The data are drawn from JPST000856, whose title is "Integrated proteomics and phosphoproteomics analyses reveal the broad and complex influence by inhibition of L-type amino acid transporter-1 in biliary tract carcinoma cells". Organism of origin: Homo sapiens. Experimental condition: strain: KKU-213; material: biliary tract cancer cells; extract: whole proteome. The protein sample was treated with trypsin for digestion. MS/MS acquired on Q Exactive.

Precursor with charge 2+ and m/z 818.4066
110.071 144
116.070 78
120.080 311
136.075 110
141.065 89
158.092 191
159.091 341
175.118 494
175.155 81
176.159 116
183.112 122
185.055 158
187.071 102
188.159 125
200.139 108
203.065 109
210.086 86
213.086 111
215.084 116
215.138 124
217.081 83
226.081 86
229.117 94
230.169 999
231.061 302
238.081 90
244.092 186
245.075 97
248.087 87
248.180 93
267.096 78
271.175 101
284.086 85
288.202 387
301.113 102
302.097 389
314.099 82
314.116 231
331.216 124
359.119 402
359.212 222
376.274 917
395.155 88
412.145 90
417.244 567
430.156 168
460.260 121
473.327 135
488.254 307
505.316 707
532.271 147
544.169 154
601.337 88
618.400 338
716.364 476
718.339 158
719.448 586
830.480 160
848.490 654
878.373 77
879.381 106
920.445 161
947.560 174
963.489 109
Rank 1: [+229.1629]-EELDWTTN[+0.9840]ELR [tentative, 50%]; [+229.1629]-EEIDWTTN[+0.9840]ELR [tentative, 50%]
Leucine and isoleucine cannot be told apart here.
Precursor neutral mass: 1634.799 Da
Identified fragments, assuming the first: 230.169 -> whole tag | 417.244 -> y3 | 175.118 -> y1 | 716.364 -> b4 | 288.202 -> y2 | 159.091 -> imm(W) | 488.254 -> b2 | 359.212 -> b1 | 158.092 -> y1-NH3 | 920.445 -> y7 | 532.271 -> y4 | 331.216 -> a1 | 460.260 -> a2 | 271.175 -> y2-NH3 | 601.337 -> b3